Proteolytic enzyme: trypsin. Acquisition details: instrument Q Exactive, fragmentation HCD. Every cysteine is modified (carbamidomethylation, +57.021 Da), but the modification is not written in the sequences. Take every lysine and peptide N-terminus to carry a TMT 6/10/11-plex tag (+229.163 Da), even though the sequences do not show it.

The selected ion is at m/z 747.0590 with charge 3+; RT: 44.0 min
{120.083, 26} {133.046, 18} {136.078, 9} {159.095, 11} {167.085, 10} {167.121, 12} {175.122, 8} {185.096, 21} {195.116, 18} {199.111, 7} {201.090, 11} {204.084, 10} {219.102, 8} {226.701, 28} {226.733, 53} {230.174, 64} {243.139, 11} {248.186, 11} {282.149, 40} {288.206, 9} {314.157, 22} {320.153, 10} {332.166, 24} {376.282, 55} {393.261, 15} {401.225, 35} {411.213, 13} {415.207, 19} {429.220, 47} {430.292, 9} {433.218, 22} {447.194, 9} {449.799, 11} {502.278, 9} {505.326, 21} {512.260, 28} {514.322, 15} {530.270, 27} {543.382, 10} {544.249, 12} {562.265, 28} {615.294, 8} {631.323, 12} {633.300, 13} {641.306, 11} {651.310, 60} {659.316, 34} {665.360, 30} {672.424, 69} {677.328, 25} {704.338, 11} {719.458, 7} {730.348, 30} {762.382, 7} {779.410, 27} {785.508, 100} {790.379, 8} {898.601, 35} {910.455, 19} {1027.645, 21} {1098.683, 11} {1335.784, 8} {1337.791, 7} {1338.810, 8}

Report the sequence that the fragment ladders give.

A neutral mass of 2238.155 Da follows from the precursor at m/z 747.0590 with charge 3+.

Starting from water plus a proton (19.018), the y series reads from the C-terminus:
y1 376.282: +357.264 = K(+229.16)
y2 505.326: +129.044 = E
y3 665.360: +160.034 = C(+57.02)
y4 779.410: +114.050 = N
y5 910.455: +131.045 = M
Remainder from the last y ion to MH+: 1328.71 = an unresolved gap

Take a proton (1.007) as the start and read the b series from the N-terminus:
b2 430.292: +429.285 = possibly L/I + S, or T + V, after taking off the terminal +229.16 (order not shown)
b3 543.382: +113.090 = L/I
b4 672.424: +129.042 = E
b5 785.508: +113.084 = L/I
b6 898.601: +113.093 = L/I
b7 1027.645: +129.044 = E
b8 1098.683: +71.038 = A

Joining the ladders at b 1098.683 and y 910.455: 231.03 = an unresolved gap

These singly charged ions give only part of the sequence: [gap 429.285]LELLEA[gap 231.03]MNCEK. Mass does not tell L from I, so L stands for either.

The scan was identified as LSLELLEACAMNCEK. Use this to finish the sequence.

429.285: [+229.1629]-LS, 429.279 by calculation
231.03: C[+57.0215]A, 231.068 by calculation
Its calculated mass is 2238.146 Da, and the precursor gives 2238.155.

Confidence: 90%
Ions assigned: imm. C(cam) = 133.05 | intact tag = 230.17 | y1 = 376.28 | b2 = 430.29 | y2 = 505.33 | b3 = 543.38 | y7-H2O^2+ = 562.27 | y3 = 665.36 | b4 = 672.42 | y4-NH3 = 762.38 | y4 = 779.41 | b5 = 785.51 | b6 = 898.60 | y5 = 910.46 | b7 = 1027.65 | b8 = 1098.68